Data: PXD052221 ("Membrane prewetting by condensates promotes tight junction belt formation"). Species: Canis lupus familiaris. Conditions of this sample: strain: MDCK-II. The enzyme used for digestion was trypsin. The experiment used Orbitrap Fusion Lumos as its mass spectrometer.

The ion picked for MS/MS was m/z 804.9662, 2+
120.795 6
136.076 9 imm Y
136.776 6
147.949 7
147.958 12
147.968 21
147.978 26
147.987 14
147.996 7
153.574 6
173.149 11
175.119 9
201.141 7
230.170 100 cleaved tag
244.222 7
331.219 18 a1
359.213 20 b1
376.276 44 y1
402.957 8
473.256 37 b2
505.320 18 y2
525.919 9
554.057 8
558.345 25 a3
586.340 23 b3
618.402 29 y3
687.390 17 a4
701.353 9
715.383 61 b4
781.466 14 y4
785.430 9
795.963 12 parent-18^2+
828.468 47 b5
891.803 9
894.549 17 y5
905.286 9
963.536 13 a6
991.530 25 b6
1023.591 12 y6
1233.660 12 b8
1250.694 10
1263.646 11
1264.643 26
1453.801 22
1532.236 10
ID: (tmt)-ENLELYLEK(tmt)
Probability correct: 99%
Close rivals: none close
Modified residues: a TMT 6/10/11-plex tag on the N-terminus and a TMT 6/10/11-plex tag on K9; Elemental formula: C68[13C]8H123N13[15N]2O22; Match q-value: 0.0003